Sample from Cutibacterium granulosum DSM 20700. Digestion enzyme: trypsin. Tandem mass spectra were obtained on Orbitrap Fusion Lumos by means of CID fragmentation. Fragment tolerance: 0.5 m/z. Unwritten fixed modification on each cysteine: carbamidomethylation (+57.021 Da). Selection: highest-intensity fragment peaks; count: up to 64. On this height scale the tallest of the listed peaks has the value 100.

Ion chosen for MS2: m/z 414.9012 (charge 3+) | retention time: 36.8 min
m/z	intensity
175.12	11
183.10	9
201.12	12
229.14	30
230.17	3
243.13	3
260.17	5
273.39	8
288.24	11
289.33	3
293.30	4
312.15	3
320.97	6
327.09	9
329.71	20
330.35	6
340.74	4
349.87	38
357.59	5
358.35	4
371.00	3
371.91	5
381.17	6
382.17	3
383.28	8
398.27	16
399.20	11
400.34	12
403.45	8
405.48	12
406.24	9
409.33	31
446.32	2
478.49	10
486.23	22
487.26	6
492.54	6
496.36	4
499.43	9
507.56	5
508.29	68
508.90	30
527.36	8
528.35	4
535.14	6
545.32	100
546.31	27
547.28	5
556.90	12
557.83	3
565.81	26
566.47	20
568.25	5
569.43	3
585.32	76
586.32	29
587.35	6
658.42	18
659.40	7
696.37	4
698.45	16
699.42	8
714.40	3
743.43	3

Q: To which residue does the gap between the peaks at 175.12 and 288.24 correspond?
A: Gap of 113.12 observed, consistent with residue mass 113.08 for leucine or isoleucine (L/I).

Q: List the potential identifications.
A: KMPEVLEQIR [firm, 99%]

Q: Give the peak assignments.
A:
* 175.12 = y1
* 243.13 = b2-NH3
* 260.17 = b2
* 273.39 = y4 2+
* 288.24 = y2
* 293.30 = b5 2+
* 329.71 = y5 2+
* 349.87 = b6 2+
* 398.27 = y3-H2O
* 405.48 = b7-H2O 2+
* 478.49 = b8 2+
* 486.23 = b4
* 487.26 = b4 13C
* 545.32 = y4
* 546.31 = y4 13C
* 585.32 = b5
* 586.32 = b5 13C
* 658.42 = y5
* 659.40 = y5 13C
* 698.45 = b6
* 699.42 = b6 13C

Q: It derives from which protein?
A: Precorrin-2 C(20)-methyltransferase (H641_08792, U1F7F9), residues 195 to 204 (not unique: other genes encoding it, 1).